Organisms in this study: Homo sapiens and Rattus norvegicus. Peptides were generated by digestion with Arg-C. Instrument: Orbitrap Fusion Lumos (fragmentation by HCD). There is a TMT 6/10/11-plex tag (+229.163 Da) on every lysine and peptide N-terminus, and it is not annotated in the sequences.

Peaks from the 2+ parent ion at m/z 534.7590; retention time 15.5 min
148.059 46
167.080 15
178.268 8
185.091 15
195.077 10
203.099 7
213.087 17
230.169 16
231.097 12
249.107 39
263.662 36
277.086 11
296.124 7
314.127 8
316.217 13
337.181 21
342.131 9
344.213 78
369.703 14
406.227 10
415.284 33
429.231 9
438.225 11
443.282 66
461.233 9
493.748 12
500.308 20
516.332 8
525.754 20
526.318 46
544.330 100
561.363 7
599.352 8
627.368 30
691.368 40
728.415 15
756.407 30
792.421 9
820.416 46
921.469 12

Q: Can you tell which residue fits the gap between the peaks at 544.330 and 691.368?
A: Difference 147.038, in line with methionine (M) with oxidation (residue mass 147.035).

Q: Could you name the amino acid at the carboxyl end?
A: Glutamate, E.

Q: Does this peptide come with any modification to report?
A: Yes, the peptide bears oxidation on M4.

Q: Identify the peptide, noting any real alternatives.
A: NVTM[+15.9949]ETE (prob. 0.99)

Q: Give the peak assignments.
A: 148.059 (y1) | 230.169 (tag ion) | 231.097 (y2-H2O) | 249.107 (y2) | 277.086 (internal-M[+15.9949]E) | 316.217 (a1) | 344.213 (b1) | 415.284 (a2) | 443.282 (b2) | 516.332 (a3) | 525.754 (prec-H2O++) | 526.318 (b3-H2O) | 544.330 (b3) | 627.368 (b4-CH4SO) | 691.368 (b4) | 756.407 (b5-CH4SO) | 820.416 (b5) | 921.469 (b6)

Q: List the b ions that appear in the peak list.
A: b1, b2, b3, b4, b5 and b6.

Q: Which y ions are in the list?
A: y1 and y2.

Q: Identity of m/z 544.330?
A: The peak at m/z 544.330 is the ion b3, which here means the first 3 residues (NVT), charge 1+.

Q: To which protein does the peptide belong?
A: Signal recognition particle 9 kDa protein (SRP9, P49458, Homo sapiens), residues 80 to 86.